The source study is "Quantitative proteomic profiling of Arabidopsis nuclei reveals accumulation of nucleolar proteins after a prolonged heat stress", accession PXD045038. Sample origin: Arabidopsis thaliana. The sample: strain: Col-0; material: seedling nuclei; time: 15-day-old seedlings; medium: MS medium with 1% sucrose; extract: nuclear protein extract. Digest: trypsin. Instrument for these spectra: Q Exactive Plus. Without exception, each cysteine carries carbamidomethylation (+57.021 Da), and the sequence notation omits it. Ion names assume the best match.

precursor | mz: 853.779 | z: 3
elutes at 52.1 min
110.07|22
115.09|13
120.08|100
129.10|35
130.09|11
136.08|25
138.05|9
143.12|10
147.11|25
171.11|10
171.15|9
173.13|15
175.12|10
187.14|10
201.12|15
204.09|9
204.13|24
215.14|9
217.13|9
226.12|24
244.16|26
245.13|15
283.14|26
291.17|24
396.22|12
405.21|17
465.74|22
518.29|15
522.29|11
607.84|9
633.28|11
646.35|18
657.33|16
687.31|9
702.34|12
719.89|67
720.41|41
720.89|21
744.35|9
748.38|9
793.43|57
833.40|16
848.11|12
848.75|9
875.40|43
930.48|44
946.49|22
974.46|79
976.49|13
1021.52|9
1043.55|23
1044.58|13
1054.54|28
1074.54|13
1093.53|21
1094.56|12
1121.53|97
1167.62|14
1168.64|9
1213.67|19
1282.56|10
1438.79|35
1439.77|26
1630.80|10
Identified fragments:
147.11 → y1 +K
204.13 → y2 +G
291.17 → y3 +S
405.21 → y4 +N
518.29 → y5 +L
646.35 → y6 +Q
793.43 → y7 +F
930.48 → y8 +H
465.74 → y8^2
1043.55 → y9 +L
522.29 → y9^2
1213.67 → y11 +GL
1438.79 → y13 +PQ
719.89 → y13^2
215.14 → b2 +TL
657.33 → b6
744.35 → b7 +S
875.40 → b8 +M
974.46 → b9 +V
1121.53 → b10 +F
702.34 → b13^2 +PQG
1021.52 → b18^2
129.10 → y1-H2O
130.09 → y1-NH3
187.14 → a2
848.11 → precursor-NH3^3
143.12 → internal-GL-CO
171.11 → internal-GL
217.13 → internal-FP-CO
226.12 → internal-PQ
245.13 → internal-FP
283.14 → internal-PQG
396.22 → internal-PQGL
110.07 → Imm-H
120.08 → Imm-F
Peptide call: TLNRGDSMVFPQGLLHFQLNSGK
Probability correct: 0.99
PTMs: none; Formula: C113H179N33O33S; Matched intensity: 68%; Backbone bonds with an ion: 17 of 22; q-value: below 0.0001; Order not fixed by the main ion series: T1-L2, N3-D6, P11-Q12